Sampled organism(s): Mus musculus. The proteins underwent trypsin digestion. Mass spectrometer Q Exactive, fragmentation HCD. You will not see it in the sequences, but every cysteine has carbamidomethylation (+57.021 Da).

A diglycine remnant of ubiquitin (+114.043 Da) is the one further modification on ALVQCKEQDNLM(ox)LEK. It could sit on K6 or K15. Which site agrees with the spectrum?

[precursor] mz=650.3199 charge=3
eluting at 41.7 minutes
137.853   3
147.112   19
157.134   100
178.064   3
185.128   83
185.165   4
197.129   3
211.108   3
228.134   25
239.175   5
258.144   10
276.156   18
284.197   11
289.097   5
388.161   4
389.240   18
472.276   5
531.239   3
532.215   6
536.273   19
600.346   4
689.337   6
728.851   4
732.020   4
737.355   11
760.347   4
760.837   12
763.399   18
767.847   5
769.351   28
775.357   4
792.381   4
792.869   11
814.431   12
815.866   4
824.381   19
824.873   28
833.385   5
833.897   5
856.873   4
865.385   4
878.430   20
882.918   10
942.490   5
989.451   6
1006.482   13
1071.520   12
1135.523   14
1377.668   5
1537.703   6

Modification at K6 explains y1 at 147.112, y4 at 536.273 and y7 at 878.430; modification at K15 does not. K6 carries the modification: ALVQCK(gg)EQDNLM(ox)LEK.

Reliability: very high
Labelled peaks:
147.112	y1
157.134	a2
185.128	b2
228.134	int(VQ)
258.144	y2-H2O
276.156	y2
284.197	b3
289.097	int(QC)
389.240	y3
472.276	y4-CH4SO
532.215	int(CK(gg)E)
536.273	y4
689.337	y10++
737.355	y11-CH4SO++
760.347	y11-H2O++
760.837	y11-NH3++
763.399	y6
769.351	y11++
814.431	b6
824.381	y12-H2O++
824.873	y12-NH3++
833.385	y12++
878.430	y7
882.918	y13++
942.490	y8-CH4SO
989.451	y8-NH3
1006.482	y8
1071.520	b8
1135.523	y9
1377.668	y10
1537.703	y11